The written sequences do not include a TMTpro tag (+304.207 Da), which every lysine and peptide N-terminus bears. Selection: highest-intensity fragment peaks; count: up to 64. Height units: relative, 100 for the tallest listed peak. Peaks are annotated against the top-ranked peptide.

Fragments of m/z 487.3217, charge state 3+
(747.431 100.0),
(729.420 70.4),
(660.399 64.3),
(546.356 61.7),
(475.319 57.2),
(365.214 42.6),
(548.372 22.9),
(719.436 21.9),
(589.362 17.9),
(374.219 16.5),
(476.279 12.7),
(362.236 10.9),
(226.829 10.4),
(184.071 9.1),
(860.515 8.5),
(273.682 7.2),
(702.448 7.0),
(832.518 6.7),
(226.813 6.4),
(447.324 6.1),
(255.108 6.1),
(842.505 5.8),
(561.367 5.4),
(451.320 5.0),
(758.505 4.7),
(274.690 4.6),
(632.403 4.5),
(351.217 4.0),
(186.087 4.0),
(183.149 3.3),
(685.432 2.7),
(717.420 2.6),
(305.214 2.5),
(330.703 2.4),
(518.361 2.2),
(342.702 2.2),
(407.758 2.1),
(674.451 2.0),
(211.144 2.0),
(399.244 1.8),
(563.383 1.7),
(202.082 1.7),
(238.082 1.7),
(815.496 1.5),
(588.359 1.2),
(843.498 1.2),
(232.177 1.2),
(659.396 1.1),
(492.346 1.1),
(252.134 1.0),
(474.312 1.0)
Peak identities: 451.320 -> y1 +K, 548.372 -> y2 +P, 274.690 -> y2²⁺, 758.505 -> y4 +PL, 362.236 -> b1 +G, 476.279 -> b2 +N, 589.362 -> b3 +L, 702.448 -> b4 +I, 561.367 -> a3, 674.451 -> a4, 305.214 -> cleaved tag
Rank 1: GNLIPLPK, probability 0.90
Mods: only the fixed ones | Molecular formula: C56[13C]14H120N12[15N]4O16 | Calculated mass: 1458.9419 Da | Cleavages seen: 6 of 7

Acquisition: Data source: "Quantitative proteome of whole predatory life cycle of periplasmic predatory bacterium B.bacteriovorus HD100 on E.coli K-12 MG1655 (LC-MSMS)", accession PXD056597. The sample analysed here came from Bdellovibrio bacteriovorus HD100. The peptides result from digestion with trypsin. The data come from Orbitrap Fusion Lumos.